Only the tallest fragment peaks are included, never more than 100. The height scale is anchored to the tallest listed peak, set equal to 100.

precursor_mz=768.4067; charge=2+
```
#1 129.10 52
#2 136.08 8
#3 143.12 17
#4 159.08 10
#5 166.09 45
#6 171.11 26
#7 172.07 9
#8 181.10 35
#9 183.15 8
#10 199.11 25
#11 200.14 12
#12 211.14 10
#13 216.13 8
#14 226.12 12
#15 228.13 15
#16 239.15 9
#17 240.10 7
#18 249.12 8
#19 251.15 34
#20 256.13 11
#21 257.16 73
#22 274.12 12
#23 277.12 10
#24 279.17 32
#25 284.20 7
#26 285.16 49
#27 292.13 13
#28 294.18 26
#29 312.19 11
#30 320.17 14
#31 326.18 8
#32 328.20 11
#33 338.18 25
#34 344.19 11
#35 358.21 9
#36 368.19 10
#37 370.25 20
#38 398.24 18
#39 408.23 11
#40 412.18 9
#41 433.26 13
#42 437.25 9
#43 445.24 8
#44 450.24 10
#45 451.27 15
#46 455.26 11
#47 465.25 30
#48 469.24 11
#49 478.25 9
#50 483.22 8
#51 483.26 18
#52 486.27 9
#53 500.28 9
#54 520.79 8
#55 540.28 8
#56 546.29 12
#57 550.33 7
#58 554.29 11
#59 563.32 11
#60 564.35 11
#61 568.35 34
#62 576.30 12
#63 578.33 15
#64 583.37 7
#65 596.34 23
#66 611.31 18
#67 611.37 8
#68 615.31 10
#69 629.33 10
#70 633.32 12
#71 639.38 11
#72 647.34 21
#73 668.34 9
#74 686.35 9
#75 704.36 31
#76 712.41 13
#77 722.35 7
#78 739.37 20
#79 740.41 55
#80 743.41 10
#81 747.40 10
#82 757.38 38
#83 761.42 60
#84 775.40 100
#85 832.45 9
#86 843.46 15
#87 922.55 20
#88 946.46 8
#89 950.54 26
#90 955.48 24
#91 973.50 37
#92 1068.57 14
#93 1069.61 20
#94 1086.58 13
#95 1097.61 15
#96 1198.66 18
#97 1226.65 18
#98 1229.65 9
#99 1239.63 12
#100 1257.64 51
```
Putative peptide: GAKSTTSAAPTLGGGLF
Posterior probability: 99%
Chemical formula: C67H110N18O23
Mass error: -0.2 ppm
Cleavages seen: 11 of 16
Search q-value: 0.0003
Source protein: Nucleoporin p58/p45 (npp-4, Q9XWK3)
Position in protein: 133-149
Order not fixed by the main ion series: G1-K3, P10-T11
Fragment matches:
- y(1), 166.09
- int(GGG), 172.07
- int(LGG), 228.13
- b(3)-H2O, 239.15
- b(3), 257.16
- y(2), 279.17
- int(LGGG), 285.16
- int(PTL-H2O), 294.18
- int(PTL), 312.19
- b(4)-H2O, 326.18
- b(4), 344.19
- b(5), 445.24
- y(5), 450.24
- b(11)-H2O²⁺, 478.25
- int(PTLGGG), 483.26
- b(6), 546.29
- y(6), 563.32
- b(7)-H2O, 615.31
- b(15)²⁺, 629.33
- b(7), 633.32
- b(8)-H2O, 686.35
- b(8), 704.36
- y(8)-H2O, 743.41
- a(9), 747.40
- b(9)-H2O, 757.38
- y(8), 761.42
- b(9), 775.40
- y(9), 832.45
- b(11)-H2O, 955.48
- b(11), 973.50
- b(12)-H2O, 1068.57
- b(12), 1086.58
- a(15), 1229.65
- b(15)-H2O, 1239.63
- b(15), 1257.64

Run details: Sample from Caenorhabditis elegans. The study asks whether the disordered C-terminal domain of the synaptonemal complex protein SYP-4 carries phosphorylation sites that regulate meiotic crossovers in C. elegans. HA-tagged SYP-4 was immunoprecipitated from meiotic nuclei of synchronised young adults (three biological replicates; two trypsin-digested, one chymotrypsin-digested) and analysed for phosphosites. There are no treatment or genotype comparisons. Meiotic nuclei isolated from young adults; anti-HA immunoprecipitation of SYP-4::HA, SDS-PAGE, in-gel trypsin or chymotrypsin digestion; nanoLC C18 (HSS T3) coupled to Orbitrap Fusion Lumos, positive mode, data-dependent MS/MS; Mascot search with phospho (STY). Experimental condition: strain: syp-4::ha(ie29); gfp::cosa-1(meIs8); genotype: HA-tagged SYP-4, GFP-tagged COSA-1; material: meiotic nuclei from germline; time: young adult (48 hours after L1); medium: peptone-enriched nematode growth medium with E. coli OP50; treatment: bait: anti-HA antibody (SYP-4::HA); extract: anti-HA immunoprecipitation, in-gel digestion. The protease used was chymotrypsin.